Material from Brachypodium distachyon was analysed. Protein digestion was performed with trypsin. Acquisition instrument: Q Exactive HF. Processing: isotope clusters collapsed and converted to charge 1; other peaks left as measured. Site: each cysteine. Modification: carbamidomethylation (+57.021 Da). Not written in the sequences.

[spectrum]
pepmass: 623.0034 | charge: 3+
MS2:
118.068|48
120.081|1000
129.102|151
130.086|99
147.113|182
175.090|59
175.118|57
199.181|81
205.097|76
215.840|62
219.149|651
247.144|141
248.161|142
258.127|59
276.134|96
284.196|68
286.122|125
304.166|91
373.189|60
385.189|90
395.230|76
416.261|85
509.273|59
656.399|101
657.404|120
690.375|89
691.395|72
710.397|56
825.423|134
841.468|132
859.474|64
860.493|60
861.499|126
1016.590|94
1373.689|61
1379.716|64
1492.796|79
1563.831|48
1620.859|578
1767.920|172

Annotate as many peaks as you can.
y1+ +K at 147.113; y2+ +T at 248.161; y3+ +F at 395.230; y4+ +N at 509.273; y11+ at 1379.716; y12+ +I at 1492.796; y13+ +A at 1563.831; y14+ +G at 1620.859; y15+ +F at 1767.920; b2+ +VF at 247.144; b3+ +G at 304.166; y1-H2O+ at 129.102; y1-NH3+ at 130.086; a2+ at 219.149; internal FG at 205.097; internal FGA at 276.134; F immonium at 120.081

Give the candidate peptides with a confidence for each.
VFGAITEELRELNFTK (0.99)